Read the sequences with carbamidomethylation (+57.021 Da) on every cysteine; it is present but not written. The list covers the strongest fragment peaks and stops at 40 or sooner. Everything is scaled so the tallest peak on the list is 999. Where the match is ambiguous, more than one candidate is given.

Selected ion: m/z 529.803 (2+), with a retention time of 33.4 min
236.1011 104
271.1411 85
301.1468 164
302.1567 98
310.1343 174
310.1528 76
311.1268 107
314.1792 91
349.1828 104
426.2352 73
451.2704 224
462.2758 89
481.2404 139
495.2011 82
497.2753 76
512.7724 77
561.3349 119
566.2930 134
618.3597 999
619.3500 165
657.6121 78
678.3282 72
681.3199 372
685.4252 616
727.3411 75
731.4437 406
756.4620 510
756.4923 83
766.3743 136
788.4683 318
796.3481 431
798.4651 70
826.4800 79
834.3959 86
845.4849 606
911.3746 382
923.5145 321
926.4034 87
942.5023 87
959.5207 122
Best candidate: VNGGIGVISSR
How sure: high
Modified residues: none; Elemental formula: C44H79N15O15; Theoretical neutral mass: 1057.5880 Da; Bonds covered: 8 of 10; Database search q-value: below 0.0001; Observed mass: 1057.591 Da; Residues the ladder does not order: S9-R11
Explained peaks: 618.36 [y6]; 845.48 [y9]; 731.44 [y7]; 788.47 [y8]; 481.24 [b6-NH3]; 959.52 [y10]; 561.33 [y5]; 349.18 [y3]; 462.28 [y4]; 942.50 [y10-NH3]; 271.14 [b3]; 310.15 [b4-H2O]

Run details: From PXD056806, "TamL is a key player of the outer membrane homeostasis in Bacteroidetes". Source organism: Flavobacterium johnsoniae. Sample conditions: medium: CYE medium. The proteins had been digested by trypsin. MS used: timsTOF Pro.